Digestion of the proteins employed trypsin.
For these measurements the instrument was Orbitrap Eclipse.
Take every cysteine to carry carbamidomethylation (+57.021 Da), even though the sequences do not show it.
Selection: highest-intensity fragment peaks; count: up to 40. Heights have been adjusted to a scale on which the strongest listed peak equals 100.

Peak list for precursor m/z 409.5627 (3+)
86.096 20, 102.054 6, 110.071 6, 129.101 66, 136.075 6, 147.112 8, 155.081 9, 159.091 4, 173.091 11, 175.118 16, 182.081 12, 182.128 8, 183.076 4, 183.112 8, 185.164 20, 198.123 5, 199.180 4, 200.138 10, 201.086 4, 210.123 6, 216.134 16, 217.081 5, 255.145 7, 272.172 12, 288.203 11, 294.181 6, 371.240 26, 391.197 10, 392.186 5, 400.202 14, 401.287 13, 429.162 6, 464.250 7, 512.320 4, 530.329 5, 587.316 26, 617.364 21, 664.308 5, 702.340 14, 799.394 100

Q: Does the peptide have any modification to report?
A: Negative.

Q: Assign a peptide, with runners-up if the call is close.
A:
* VLSKPDTDVPR - confident

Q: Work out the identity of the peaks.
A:
ion	m/z
imm. L/I	86.096
y1	175.118
a2	185.164
int. SK-H2O	198.123
int. SK	216.134
int. DT	217.081
y2-NH3	255.145
y2	272.172
y3	371.240
y7-H2O++	391.197
y7++	400.202
int. PDTD	429.162
y8++	464.250
y5	587.316
y6	702.340
y7	799.394

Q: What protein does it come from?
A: Uncharacterized protein (TGME49_255160, S8F0C2), residues 441 to 451.

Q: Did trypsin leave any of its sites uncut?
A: No, none.

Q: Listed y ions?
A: y1, y2, y3, y5, y6, y7 and y8.

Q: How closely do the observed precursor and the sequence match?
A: Referenced to the computed m/z of 409.5628, the error is -0.3 ppm.